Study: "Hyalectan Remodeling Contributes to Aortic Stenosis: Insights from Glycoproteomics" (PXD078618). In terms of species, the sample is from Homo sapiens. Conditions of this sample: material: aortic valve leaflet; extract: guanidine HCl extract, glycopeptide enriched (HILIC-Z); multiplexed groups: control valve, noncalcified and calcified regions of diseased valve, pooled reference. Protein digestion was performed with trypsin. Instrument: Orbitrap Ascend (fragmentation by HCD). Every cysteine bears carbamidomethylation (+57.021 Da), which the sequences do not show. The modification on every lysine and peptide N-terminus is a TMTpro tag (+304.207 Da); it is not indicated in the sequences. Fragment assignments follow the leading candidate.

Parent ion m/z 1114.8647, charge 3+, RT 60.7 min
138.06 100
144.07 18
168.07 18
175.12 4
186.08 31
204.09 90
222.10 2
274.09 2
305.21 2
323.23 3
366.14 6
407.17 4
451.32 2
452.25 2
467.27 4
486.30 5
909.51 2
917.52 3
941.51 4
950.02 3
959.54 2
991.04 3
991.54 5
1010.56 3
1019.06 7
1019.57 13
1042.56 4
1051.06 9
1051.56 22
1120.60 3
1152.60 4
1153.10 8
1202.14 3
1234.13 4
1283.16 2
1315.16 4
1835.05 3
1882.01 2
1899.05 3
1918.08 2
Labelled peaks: -
Putative IDs: unassigned
Precursor neutral mass: 3341.572 Da